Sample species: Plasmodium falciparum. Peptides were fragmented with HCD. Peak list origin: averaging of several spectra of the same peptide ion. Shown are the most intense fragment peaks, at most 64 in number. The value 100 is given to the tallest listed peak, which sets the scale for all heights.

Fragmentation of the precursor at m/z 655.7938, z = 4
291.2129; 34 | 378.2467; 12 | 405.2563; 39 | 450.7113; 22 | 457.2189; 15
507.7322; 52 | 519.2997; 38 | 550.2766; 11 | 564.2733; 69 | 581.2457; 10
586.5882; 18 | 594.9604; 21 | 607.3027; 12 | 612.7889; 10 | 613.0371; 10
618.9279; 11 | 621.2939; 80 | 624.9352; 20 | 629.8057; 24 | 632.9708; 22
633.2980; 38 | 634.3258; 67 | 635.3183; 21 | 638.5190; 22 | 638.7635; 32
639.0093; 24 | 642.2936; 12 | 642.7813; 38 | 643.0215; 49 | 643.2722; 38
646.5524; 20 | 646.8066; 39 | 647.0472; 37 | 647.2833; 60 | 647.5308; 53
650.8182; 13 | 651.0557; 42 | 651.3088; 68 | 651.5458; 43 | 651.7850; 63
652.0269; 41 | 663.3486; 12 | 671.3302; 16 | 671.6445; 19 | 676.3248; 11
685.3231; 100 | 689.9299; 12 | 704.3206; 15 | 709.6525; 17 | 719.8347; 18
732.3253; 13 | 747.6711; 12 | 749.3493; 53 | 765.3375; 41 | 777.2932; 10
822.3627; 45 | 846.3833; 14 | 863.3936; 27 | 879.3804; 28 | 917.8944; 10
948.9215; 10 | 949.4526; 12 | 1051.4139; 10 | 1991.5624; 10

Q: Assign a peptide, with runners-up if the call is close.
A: {"[iTRAQ4plex]-SSVTDEHNINQC[Carbamidomethyl]NNNDDNNK[iTRAQ4plex]": "99%"}

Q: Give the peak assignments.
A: 291.21 -> y1, 405.26 -> y2, 749.35 -> y5, 863.39 -> y6, 450.71 -> b7 2+, 507.73 -> b8 2+, 564.27 -> b9 2+, 621.29 -> b10 2+, 685.32 -> b11 2+, 765.34 -> b12 2+, 822.36 -> b13 2+, 879.38 -> b14 2+, 732.33 -> y5-NH3, 676.32 -> b11-H2O 2+

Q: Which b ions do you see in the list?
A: b7, b8, b9, b10, b11, b12, b13 and b14.

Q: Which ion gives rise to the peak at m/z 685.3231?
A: At m/z 685.3231 the ion is b11 2+, which denotes the first 11 residues (SSVTDEHNINQ), charge 2+.